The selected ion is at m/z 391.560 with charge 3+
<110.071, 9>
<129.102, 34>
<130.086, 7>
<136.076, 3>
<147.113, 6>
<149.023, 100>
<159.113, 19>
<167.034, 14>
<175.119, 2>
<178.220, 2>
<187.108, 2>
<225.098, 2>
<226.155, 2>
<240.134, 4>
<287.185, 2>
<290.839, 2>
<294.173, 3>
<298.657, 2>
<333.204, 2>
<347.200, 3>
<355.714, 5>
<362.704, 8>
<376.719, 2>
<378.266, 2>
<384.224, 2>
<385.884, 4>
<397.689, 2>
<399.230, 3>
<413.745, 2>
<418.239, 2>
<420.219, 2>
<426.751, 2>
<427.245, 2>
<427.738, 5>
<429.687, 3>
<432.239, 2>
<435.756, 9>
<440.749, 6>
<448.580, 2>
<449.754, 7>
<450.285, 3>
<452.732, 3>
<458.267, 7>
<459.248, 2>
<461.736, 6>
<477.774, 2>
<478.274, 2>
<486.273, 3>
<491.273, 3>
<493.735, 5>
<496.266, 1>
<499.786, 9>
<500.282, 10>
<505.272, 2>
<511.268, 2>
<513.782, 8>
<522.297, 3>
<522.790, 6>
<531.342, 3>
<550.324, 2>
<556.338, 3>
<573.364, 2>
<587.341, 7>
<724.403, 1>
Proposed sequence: RLFRHSTQK
Probability: 0.99
Modifications: none | Calculated mass: 1171.6574 Da | Share of listed intensity explained: 26% | Backbone bonds with an ion: 5 of 8 | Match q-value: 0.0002 | Precursor neutral mass: 1171.658 Da | Residues the ladder does not order: R1-R4
Annotation: 110.07: imm(H), 129.10: y1-H2O, 130.09: y1-NH3, 147.11: y1, 287.19: b4²⁺, 347.20: b5-NH3²⁺, 355.71: b5²⁺, 385.88: precursor-NH3³⁺, 399.23: b6²⁺, 440.75: b7-H2O²⁺, 449.75: b7²⁺, 505.27: b8-NH3²⁺, 513.78: b8²⁺, 556.34: b4-NH3, 573.36: b4

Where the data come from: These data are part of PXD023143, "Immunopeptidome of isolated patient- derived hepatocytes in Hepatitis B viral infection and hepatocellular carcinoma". Source organism: Homo sapiens. Recorded for this sample: extract: HLA-I bound peptides (immunoprecipitation). Digestion enzyme: none used. The mass spectrometer used was Orbitrap Fusion Lumos, with HCD as the fragmentation method.